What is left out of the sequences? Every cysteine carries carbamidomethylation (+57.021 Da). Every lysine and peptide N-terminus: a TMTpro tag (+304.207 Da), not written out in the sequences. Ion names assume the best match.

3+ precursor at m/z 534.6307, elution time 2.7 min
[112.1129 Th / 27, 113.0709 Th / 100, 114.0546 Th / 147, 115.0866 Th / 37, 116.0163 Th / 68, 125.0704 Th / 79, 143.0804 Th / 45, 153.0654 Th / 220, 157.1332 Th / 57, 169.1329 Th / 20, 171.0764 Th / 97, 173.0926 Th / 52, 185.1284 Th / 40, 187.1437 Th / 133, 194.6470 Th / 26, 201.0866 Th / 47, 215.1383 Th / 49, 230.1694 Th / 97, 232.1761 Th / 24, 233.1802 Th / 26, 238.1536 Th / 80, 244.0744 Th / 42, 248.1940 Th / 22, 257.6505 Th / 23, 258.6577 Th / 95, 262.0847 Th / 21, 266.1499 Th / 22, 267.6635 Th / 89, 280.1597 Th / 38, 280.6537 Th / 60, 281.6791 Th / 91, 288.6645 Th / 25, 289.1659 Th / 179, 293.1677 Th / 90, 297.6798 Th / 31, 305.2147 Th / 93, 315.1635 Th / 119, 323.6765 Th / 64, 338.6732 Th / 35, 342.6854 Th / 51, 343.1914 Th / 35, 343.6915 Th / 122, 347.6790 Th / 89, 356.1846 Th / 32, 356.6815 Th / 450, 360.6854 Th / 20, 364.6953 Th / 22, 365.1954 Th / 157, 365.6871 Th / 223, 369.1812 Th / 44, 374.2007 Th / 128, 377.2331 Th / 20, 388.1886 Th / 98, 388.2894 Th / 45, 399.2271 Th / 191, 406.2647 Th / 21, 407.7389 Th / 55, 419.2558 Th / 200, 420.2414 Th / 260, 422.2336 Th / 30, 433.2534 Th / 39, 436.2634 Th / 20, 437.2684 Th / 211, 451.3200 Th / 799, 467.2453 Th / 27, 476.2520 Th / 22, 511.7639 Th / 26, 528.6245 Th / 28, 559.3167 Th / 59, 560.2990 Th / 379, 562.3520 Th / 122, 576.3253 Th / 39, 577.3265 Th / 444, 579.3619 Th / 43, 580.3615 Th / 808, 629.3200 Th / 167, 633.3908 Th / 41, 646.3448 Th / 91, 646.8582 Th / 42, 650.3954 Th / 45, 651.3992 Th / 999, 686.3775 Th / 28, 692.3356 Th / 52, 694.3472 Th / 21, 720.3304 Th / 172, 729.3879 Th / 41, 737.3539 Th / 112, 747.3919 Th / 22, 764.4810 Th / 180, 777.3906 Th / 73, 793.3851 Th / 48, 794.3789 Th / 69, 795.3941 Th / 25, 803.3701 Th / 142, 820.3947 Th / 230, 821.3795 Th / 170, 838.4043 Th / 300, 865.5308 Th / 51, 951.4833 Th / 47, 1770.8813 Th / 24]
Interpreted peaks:
451.3200 y1 +K
580.3615 y2 +E
651.3992 y3 +A
764.4810 y4 +L
865.5308 y5 +T
420.2414 b1 +D
577.3265 b2 +R[Deamidated]
289.1659 b2(2+)
737.3539 b3 +C
369.1812 b3(2+)
838.4043 b4 +T
951.4833 b5 +L
476.2520 b5(2+)
511.7639 b6(2+) +A
562.3520 y2-H2O
281.6791 y2-H2O(2+)
633.3908 y3-H2O
559.3167 b2-H2O
560.2990 b2-NH3
280.1597 b2-H2O(2+)
280.6537 b2-NH3(2+)
720.3304 b3-NH3
820.3947 b4-H2O
821.3795 b4-NH3
467.2453 b5-H2O(2+)
528.6245 prec-H2O(3+)
157.1332 LA-CO internal
173.0926 AE-CO internal
185.1284 LA internal
187.1437 TL-CO internal
201.0866 AE internal
215.1383 TL internal
244.0744 CT-H2O internal
262.0847 CT internal
305.2147 whole tag
Leading candidate: DR[Deamidated]CTLAEK - 90%
Modified residues: citrullination on R2
Elemental formula: C55[13C]14H118N14[15N]4O22S
Theoretical neutral mass: 1600.8740 Da
Mass error: -2.3 ppm
Share of listed intensity explained: 56%
Cleavages seen: 7 of 7
Precursor neutral mass: 1600.870 Da

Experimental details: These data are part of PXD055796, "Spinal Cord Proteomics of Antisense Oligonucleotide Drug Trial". Organism of origin: Homo sapiens. Sample details: run type: fraction series; material: spinal cord tissue; extract: high-pH reversed-phase peptide fraction; fraction: 62. The digest was prepared with trypsin. Instrument = Orbitrap Astral; fragmentation = HCD.